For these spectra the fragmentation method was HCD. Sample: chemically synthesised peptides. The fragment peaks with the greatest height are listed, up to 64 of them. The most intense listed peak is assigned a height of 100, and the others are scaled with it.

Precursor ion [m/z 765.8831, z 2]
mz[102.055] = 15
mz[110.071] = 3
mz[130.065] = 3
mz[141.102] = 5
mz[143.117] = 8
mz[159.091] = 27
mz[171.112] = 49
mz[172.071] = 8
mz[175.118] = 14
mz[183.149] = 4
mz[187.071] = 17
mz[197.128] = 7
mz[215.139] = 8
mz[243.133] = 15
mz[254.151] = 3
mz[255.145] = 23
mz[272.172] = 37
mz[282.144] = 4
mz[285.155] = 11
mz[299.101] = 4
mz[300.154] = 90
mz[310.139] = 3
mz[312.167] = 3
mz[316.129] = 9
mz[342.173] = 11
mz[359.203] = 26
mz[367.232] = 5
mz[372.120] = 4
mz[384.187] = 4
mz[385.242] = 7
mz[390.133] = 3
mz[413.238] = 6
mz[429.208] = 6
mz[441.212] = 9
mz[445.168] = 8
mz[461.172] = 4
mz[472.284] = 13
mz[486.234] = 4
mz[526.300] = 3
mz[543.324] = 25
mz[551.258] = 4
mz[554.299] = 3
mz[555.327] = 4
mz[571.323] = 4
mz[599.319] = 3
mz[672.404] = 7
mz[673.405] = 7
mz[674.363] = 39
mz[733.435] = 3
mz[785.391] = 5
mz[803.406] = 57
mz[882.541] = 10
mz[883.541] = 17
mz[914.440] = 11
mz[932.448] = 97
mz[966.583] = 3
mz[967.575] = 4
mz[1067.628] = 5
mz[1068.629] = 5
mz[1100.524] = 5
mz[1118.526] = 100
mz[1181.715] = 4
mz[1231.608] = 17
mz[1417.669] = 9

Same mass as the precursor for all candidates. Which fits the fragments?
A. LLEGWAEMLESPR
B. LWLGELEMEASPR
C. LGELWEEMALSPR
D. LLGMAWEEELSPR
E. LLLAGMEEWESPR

C - LGELWEEMALSPR.

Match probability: 0.99
Ions assigned: 1118.526 [y9]; 932.448 [y8]; 300.154 [b3]; 803.406 [y7]; 171.112 [b2]; 674.363 [y6]; 272.172 [y2]; 159.091 [immonium W]; 359.203 [y3]; 543.324 [y5]; 255.145 [y2-NH3]; 1231.608 [y10]; 187.071 [int. GE]; 102.055 [immonium E]; 243.133 [int. EL]; 175.118 [y1]; 472.284 [y4]; 914.440 [y8-H2O]; 342.173 [y3-NH3]; 1417.669 [y12]; 316.129 [int. WE]; 143.117 [a2]; 445.168 [int. WEE]; 215.139 [int. EL-CO]; 385.242 [a4]; 413.238 [b4]; 785.391 [y7-H2O]; 1100.524 [y9-H2O]; 571.323 [a5]; 461.172 [int. EEMA]; 486.234 [int. GELW]; 551.258 [y9-NH3^2]; 282.144 [b3-H2O]; 372.120 [int. EEM-H2O]; 599.319 [b5]; 526.300 [y5-NH3]; 390.133 [int. EEM]